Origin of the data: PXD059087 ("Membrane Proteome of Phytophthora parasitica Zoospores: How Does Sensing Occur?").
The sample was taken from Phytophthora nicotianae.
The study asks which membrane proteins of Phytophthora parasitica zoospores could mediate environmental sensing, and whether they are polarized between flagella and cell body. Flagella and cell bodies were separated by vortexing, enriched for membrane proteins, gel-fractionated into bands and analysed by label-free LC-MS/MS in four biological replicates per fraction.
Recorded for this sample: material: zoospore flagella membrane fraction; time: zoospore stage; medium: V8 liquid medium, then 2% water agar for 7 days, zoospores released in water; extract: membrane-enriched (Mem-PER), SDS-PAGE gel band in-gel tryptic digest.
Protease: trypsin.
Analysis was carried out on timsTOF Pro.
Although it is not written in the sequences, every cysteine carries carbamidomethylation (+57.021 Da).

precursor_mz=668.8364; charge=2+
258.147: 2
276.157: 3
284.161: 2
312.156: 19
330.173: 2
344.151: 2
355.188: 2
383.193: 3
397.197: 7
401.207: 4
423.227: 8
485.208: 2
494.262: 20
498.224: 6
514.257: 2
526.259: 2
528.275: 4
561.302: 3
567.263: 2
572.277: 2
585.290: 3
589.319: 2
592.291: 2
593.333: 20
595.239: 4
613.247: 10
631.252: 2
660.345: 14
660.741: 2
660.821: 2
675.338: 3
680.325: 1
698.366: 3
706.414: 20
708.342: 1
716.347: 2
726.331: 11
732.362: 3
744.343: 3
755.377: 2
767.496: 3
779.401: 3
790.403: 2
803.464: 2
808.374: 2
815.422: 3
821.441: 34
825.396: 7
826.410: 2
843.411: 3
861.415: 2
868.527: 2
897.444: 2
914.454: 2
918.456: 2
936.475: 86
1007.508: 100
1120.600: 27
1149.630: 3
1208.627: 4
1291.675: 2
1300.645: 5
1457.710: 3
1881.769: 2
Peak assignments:
- 276.16: y2
- 423.23: y3
- 494.26: y4
- 593.33: y5
- 706.41: y6
- 821.44: y7
- 936.48: y8
- 1007.51: y9
- 1120.60: y10
- 401.21: b4
- 631.25: b6
- 744.34: b7
- 843.41: b8
- 914.45: b9
- 258.15: y2-H2O
- 918.46: y8-H2O
- 312.16: b3-H2O
- 383.19: b4-H2O
- 498.22: b5-H2O
- 613.25: b6-H2O
- 726.33: b7-H2O
- 825.40: b8-H2O
- 716.35: a7
- 815.42: a8
Candidate sequences:
#1 ESLADDLVAFEK (confidence 99%)
Matched intensity: 78%; Backbone bonds with an ion: 9 of 11; Specificity: one end was not made by the enzyme; Stretches of unproven order: E1-S2, E11-K12